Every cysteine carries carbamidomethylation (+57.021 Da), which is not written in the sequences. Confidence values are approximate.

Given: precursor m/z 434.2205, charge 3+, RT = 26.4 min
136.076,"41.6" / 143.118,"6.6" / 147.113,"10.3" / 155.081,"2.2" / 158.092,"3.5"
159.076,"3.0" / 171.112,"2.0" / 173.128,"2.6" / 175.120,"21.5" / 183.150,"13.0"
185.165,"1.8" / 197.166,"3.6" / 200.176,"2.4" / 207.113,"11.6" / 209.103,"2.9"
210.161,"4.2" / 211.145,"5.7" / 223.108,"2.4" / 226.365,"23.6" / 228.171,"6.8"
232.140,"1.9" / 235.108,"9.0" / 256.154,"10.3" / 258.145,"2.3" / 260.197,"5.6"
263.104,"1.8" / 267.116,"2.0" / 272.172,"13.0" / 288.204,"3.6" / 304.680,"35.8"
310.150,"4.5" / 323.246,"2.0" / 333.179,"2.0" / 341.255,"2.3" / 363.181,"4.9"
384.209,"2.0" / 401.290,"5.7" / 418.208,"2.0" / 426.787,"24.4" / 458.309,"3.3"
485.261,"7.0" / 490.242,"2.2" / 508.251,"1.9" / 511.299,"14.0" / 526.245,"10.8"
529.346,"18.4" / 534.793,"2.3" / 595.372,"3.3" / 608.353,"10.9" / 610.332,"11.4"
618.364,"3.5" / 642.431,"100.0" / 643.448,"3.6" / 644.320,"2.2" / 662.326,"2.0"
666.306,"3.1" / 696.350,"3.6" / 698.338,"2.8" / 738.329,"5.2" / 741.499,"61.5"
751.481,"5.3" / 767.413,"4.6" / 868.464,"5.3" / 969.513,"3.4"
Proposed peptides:
* AHTPTPGIYMGR (0.98)
Theoretical neutral mass: 1299.6394 Da; Precursor mass error: +0.2 ppm; Matched intensity: 17%; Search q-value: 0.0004; From protein: Transformer-2 protein homolog alpha (TRA2A, Q13595); Location: 200-211; Neutral mass: 1299.640 Da
Peak identities:
136.076,"41.6" "Imm-Y" / 143.118,"6.6" "unknown" / 147.113,"10.3" "unknown" / 155.081,"2.2" "unknown" / 158.092,"3.5" "y1-NH3"
159.076,"3.0" "unknown" / 171.112,"2.0" "unknown" / 173.128,"2.6" "unknown" / 175.120,"21.5" "y1" / 183.150,"13.0" "unknown"
185.165,"1.8" "unknown" / 197.166,"3.6" "unknown" / 200.176,"2.4" "unknown" / 207.113,"11.6" "unknown" / 209.103,"2.9" "b2"
210.161,"4.2" "unknown" / 211.145,"5.7" "unknown" / 223.108,"2.4" "unknown" / 226.365,"23.6" "unknown" / 228.171,"6.8" "unknown"
232.140,"1.9" "y2" / 235.108,"9.0" "unknown" / 256.154,"10.3" "unknown" / 258.145,"2.3" "unknown" / 260.197,"5.6" "unknown"
263.104,"1.8" "unknown" / 267.116,"2.0" "unknown" / 272.172,"13.0" "unknown" / 288.204,"3.6" "unknown" / 304.680,"35.8" "unknown"
310.150,"4.5" "b3" / 323.246,"2.0" "unknown" / 333.179,"2.0" "unknown" / 341.255,"2.3" "unknown" / 363.181,"4.9" "y3"
384.209,"2.0" "unknown" / 401.290,"5.7" "unknown" / 418.208,"2.0" "unknown" / 426.787,"24.4" "unknown" / 458.309,"3.3" "unknown"
485.261,"7.0" "unknown" / 490.242,"2.2" "b5-H2O" / 508.251,"1.9" "b5" / 511.299,"14.0" "unknown" / 526.245,"10.8" "y4"
529.346,"18.4" "unknown" / 534.793,"2.3" "unknown" / 595.372,"3.3" "unknown" / 608.353,"10.9" "unknown" / 610.332,"11.4" "unknown"
618.364,"3.5" "unknown" / 642.431,"100.0" "unknown" / 643.448,"3.6" "unknown" / 644.320,"2.2" "b7-H2O" / 662.326,"2.0" "b7"
666.306,"3.1" "unknown" / 696.350,"3.6" "y6" / 698.338,"2.8" "unknown" / 738.329,"5.2" "unknown" / 741.499,"61.5" "unknown"
751.481,"5.3" "unknown" / 767.413,"4.6" "unknown" / 868.464,"5.3" "unknown" / 969.513,"3.4" "unknown"

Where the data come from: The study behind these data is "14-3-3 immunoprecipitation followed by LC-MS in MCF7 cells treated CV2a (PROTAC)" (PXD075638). The material is from Homo sapiens. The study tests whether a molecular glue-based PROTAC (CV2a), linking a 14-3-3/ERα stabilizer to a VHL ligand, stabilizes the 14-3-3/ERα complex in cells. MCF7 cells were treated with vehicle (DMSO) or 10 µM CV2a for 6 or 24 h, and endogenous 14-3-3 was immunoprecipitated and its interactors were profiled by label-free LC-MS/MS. The sample: strain: MCF7; material: cells; extract: pan-14-3-3 immunoprecipitation. The peptides result from digestion with trypsin. Fragmentation: HCD; instrument: Orbitrap Exploris 480.